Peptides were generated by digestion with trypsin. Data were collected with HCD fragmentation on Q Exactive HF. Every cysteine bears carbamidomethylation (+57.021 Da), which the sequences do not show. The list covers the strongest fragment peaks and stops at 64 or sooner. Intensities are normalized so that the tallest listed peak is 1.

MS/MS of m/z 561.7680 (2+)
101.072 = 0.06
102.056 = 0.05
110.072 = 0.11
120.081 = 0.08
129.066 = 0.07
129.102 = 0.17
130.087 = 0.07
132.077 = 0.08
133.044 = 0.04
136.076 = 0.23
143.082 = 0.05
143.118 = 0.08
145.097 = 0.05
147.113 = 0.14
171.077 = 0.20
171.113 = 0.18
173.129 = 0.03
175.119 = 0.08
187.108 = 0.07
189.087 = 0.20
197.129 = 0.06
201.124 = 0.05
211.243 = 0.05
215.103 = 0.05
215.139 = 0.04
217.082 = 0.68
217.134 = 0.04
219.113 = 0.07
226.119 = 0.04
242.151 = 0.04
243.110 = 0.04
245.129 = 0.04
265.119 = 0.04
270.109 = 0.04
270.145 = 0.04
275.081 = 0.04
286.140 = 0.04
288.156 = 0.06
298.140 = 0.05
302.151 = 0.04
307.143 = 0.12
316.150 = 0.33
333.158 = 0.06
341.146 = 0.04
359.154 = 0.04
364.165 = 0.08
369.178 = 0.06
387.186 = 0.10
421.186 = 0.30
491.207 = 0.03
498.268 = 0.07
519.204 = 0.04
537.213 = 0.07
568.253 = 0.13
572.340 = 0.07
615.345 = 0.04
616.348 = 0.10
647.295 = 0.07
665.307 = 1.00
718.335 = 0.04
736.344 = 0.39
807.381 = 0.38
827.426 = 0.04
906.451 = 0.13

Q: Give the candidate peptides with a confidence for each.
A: {"TDVAAPFGGCK": 0.99}

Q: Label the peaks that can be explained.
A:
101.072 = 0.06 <unassigned>
102.056 = 0.05 <unassigned>
110.072 = 0.11 <unassigned>
120.081 = 0.08 <F immonium>
129.066 = 0.07 <unassigned>
129.102 = 0.17 <y1-H2O>
130.087 = 0.07 <y1-NH3>
132.077 = 0.08 <unassigned>
133.044 = 0.04 <C(cam) immonium>
136.076 = 0.23 <unassigned>
143.082 = 0.05 <internal-AA>
143.118 = 0.08 <internal-VA-CO>
145.097 = 0.05 <unassigned>
147.113 = 0.14 <y1>
171.077 = 0.20 <unassigned>
171.113 = 0.18 <internal-VA>
173.129 = 0.03 <unassigned>
175.119 = 0.08 <unassigned>
187.108 = 0.07 <internal-DV-CO>
189.087 = 0.20 <a2>
197.129 = 0.06 <unassigned>
201.124 = 0.05 <unassigned>
211.243 = 0.05 <unassigned>
215.103 = 0.05 <internal-DV>
215.139 = 0.04 <unassigned>
217.082 = 0.68 <b2>
217.134 = 0.04 <internal-PF-CO>
219.113 = 0.07 <unassigned>
226.119 = 0.04 <unassigned>
242.151 = 0.04 <internal-VAA>
243.110 = 0.04 <unassigned>
245.129 = 0.04 <internal-PF>
265.119 = 0.04 <unassigned>
270.109 = 0.04 <unassigned>
270.145 = 0.04 <unassigned>
275.081 = 0.04 <internal-GGC>
286.140 = 0.04 <internal-DVA>
288.156 = 0.06 <a3>
298.140 = 0.05 <b3-H2O>
302.151 = 0.04 <internal-PFG>
307.143 = 0.12 <y2>
316.150 = 0.33 <b3>
333.158 = 0.06 <y6++>
341.146 = 0.04 <unassigned>
359.154 = 0.04 <unassigned>
364.165 = 0.08 <y3>
369.178 = 0.06 <b4-H2O>
387.186 = 0.10 <b4>
421.186 = 0.30 <y4>
491.207 = 0.03 <unassigned>
498.268 = 0.07 <unassigned>
519.204 = 0.04 <internal-PFGGC>
537.213 = 0.07 <unassigned>
568.253 = 0.13 <y5>
572.340 = 0.07 <unassigned>
615.345 = 0.04 <unassigned>
616.348 = 0.10 <unassigned>
647.295 = 0.07 <unassigned>
665.307 = 1.00 <y6>
718.335 = 0.04 <unassigned>
736.344 = 0.39 <y7>
807.381 = 0.38 <y8>
827.426 = 0.04 <unassigned>
906.451 = 0.13 <y9>

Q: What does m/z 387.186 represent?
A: That's b4 at m/z 387.186, in other words the first 4 residues (TDVA), charge 1+.

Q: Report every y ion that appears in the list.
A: y1, y2, y3, y4, y5, y6, y7, y8 and y9.

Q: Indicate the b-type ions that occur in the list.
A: b2, b3 and b4.

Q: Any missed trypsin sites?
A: No missed sites.